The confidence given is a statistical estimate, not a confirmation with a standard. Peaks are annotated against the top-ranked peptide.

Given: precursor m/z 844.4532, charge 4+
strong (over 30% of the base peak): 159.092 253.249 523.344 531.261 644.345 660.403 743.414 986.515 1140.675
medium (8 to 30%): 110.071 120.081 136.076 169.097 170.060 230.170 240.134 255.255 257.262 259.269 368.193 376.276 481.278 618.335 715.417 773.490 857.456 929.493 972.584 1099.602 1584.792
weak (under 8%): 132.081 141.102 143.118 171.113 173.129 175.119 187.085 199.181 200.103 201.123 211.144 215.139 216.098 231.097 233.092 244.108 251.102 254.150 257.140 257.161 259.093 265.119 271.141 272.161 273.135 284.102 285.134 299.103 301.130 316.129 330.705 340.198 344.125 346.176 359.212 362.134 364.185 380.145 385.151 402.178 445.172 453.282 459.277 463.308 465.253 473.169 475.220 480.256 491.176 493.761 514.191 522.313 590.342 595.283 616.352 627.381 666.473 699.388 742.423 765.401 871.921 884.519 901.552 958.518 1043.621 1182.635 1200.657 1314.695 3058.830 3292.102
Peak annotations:
376.276,y1 +K(+229.16)
523.344,y2 +F
660.403,y3 +H
330.705,y3++
773.490,y4 +I
901.552,y5 +Q
972.584,y6 +A
1043.621,y7 +A
522.313,y7++
1140.675,y8 +P
627.381,y9++ +I
359.212,b1 +(+229.16)-E
531.261,b3 +GD
644.345,b4 +L
743.414,b5 +V
929.493,b6 +W
986.515,b7 +G
1099.602,b8 +I
1200.657,b9 +T
1314.695,b10 +N
884.519,y5-NH3
1182.635,b9-H2O
616.352,a4
715.417,a5
958.518,a7
141.102,internal PA-CO
143.118,internal GI-CO
169.097,internal PA
171.113,internal GI
173.129,internal SL-CO
200.103,internal AQ
201.123,internal SL
211.144,internal IP
215.139,internal IT
216.098,internal TN
231.097,internal EE-CO
233.092,internal YS-H2O
240.134,internal PAA
244.108,internal WG
251.102,internal YS
254.150,internal GIT-H2O
257.140,internal HF-CO
259.093,internal EE
271.141,internal AAQ
272.161,internal GIT
273.135,internal NW-CO
285.134,internal HF
301.130,internal NW
316.129,internal WE
346.176,internal YSL-H2O
362.134,internal EYS-H2O
364.185,internal YSL
368.193,internal PAAQ
380.145,internal EYS
402.178,internal TNW
445.172,internal WEE
481.278,internal PAAQI
618.335,internal PAAQIH
110.071,imm(H)
120.081,imm(F)
136.076,imm(Y)
159.092,imm(W)
230.170,whole tag
First choice: (+229.16)-EGDLVWGITNWEEYSLIPAAQIHFK(+229.16) - 99%
Elemental formula: C153[13C]8H238N34[15N]2O43
Bonds covered: 18 of 24
Protein: Enoyl reductase (ER) domain-containing protein (KIW84_046204, A0A9D4XML2)
Residues: 96-120
Neutral mass: 3373.784 Da

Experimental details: The sample originates from Lathyrus oleraceus subsp. oleraceus. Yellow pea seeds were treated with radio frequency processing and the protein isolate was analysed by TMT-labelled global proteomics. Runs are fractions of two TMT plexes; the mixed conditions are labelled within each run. Experimental condition: material: seed protein isolate. Protease: trypsin. Data acquired on Q Exactive.